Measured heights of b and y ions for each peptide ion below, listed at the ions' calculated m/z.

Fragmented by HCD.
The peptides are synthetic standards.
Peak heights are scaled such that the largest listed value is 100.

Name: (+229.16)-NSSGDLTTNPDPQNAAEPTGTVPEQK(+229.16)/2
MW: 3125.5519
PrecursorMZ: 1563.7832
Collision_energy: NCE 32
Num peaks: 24
344.213 4 b1
376.276 10 y1
431.245 4 b2
504.334 9 y2
518.277 3 b3
690.326 30 b5
730.430 100 y4
803.410 11 b6
829.498 11 y5
898.473 2 y15^2
904.457 13 b7
930.546 4 y6
987.567 11 y7
1005.505 13 b8
1119.548 34 b9
1185.668 44 y9
1216.601 3 b10
1314.710 7 y10
1331.628 55 b11
1385.747 7 y11
1456.785 3 y12
1556.739 2 b13
1570.827 3 y13
1795.939 10 y15

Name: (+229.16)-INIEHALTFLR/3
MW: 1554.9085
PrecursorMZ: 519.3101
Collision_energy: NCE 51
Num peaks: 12
175.119 26 y1
288.203 4 y2
343.254 37 b1
418.745 6 b5^2
435.271 4 y3
457.297 100 b2
536.319 7 y4
570.381 22 b3
649.403 7 y5
699.424 26 b4
720.440 8 y6
857.499 2 y7

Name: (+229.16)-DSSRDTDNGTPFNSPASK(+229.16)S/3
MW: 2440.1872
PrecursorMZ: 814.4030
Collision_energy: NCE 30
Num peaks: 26
345.197 16 b1
359.718 29 y5^2
395.698 25 b5^2
403.234 5 y6^2
463.308 9 y2
503.736 100 b7^2
550.340 16 y3
560.757 10 b8^2
582.317 33 y9^2
589.268 11 b9^2
621.377 16 y4
639.792 56 b10^2
718.430 99 y5
761.852 27 b12^2
790.389 6 b5
805.462 38 y6
818.874 45 b13^2
862.390 48 b14^2
919.505 28 y7
946.435 6 b16^2
1006.464 14 b7
1049.006 14 y18^2
1066.573 12 y8
1163.626 33 y9
1278.576 24 b10
1435.738 13 y12

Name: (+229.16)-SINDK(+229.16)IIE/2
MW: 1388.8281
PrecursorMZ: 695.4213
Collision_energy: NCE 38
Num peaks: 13
261.145 3 y2
317.202 32 b1
430.286 18 b2
508.811 69 b5^2
544.329 14 b3
565.353 100 b6^2
621.895 63 b7^2
659.356 83 b4
731.486 49 y4
846.513 8 y5
960.556 15 y6
1016.614 2 b5
1073.640 10 y7

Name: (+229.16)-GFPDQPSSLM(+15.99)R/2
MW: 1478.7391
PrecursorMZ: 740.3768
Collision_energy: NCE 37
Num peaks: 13
175.119 27 y1
287.192 40 b1
434.260 59 b2
531.313 3 b3
646.340 100 b4
706.355 3 y6
774.398 51 b5
834.414 7 y7
871.451 1 b6
958.483 6 b7
1045.515 10 b8
1046.494 7 y9
1158.599 5 b9

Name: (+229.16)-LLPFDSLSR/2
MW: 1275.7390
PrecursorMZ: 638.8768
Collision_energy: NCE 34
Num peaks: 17
175.119 27 y1
262.151 3 y2
343.254 70 b1
375.235 2 y3
411.211 2 y7^2
456.338 76 b2
462.267 100 y4
553.391 1 b3
577.294 2 y5
700.460 4 b4
724.362 2 y6
815.486 40 b5
821.415 42 y7
902.518 11 b6
934.499 17 y8
1015.603 4 b7
1102.635 5 b8

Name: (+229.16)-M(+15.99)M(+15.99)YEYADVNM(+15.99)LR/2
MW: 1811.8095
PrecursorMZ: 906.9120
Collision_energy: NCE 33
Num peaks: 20
175.119 82 y1
288.203 26 y2
377.206 42 b1
435.238 4 y3
524.241 8 b2
549.281 6 y4
648.350 100 y5
687.304 4 b3
763.377 10 y6
816.347 18 b4
834.414 78 y7
979.410 8 b5
997.477 14 y8
1050.447 4 b6
1126.520 8 y9
1165.474 20 b7
1264.543 6 b8
1289.583 8 y10
1378.586 4 b9
1436.618 4 y11

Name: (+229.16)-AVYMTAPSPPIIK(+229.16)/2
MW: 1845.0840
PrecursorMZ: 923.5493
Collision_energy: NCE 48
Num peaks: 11
301.207 100 b1
376.276 33 y1
400.276 75 b2
489.360 20 y2
563.339 48 b3
602.444 3 y3
694.380 20 b4
699.497 11 y4
795.427 11 b5
796.549 12 y5
866.464 5 b6

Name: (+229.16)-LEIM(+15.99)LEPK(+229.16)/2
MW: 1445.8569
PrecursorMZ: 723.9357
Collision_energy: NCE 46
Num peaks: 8
343.254 44 b1
376.276 20 y1
472.297 91 b2
473.328 100 y2
585.381 32 b3
602.371 6 y3
715.455 4 y4
732.416 4 b4

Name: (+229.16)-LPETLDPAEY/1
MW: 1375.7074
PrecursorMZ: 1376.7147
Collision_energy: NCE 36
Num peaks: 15
182.081 2 y1
311.124 2 y2
343.254 100 b1
382.161 2 y3
440.307 5 b2
479.214 8 y4
569.350 34 b3
594.241 1 y5
670.397 31 b4
783.481 12 b5
898.508 62 b6
995.561 2 b7
1034.468 1 y9
1066.598 2 b8
1195.641 2 b9

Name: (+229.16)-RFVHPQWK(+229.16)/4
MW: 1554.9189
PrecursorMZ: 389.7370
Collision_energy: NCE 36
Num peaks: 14
193.639 21 b1^2
257.161 6 b4^3
267.173 17 b2^2
316.708 14 b3^2
376.276 100 y1
386.271 11 b1
394.237 4 y4^2
433.764 10 b5^2
497.793 9 b6^2
533.340 8 b2
562.355 91 y2
632.408 30 b3
690.414 17 y3
769.467 10 b4